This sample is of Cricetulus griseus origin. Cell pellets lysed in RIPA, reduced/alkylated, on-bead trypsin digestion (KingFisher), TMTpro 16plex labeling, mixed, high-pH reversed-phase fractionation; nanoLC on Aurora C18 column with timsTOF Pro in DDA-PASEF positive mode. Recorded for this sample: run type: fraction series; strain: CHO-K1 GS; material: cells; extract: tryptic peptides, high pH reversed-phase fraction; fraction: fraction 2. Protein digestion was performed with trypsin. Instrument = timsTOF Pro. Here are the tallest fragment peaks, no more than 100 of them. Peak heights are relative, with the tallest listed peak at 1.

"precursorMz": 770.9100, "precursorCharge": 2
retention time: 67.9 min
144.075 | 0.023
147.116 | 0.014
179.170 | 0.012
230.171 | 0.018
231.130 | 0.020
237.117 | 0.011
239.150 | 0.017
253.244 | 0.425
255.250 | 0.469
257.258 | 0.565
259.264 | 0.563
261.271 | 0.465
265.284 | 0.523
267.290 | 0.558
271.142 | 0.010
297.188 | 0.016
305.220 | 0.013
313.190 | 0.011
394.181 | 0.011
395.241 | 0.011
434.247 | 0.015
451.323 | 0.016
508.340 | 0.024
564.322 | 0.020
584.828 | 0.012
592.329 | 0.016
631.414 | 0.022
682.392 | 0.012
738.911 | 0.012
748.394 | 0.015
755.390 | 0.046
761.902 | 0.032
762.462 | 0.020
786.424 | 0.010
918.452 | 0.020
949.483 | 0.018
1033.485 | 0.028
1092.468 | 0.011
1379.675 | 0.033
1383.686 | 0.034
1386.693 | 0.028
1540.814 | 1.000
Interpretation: [TMTpro]-GTEYYDGK[TMTpro]
Estimated probability: 90%
Competing matches: nothing close
Molecular formula: C57[13C]14H107N11[15N]4O22
Monoisotopic mass: 1539.8066 Da
Share of listed intensity explained: 24%
Bond coverage: 5 of 7
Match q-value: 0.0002
Observed mass: 1539.805 Da
Order not shown by the fragments: G1-E3
Fragment annotation: 451.323 [y1] | 508.340 [y2] | 786.424 [y4] | 949.483 [y5] | 592.329 [b3] | 755.390 [b4] | 918.452 [b5] | 1033.485 [b6] | 564.322 [a3] | 761.902 [p-H2O 2+] | 1540.814 [p]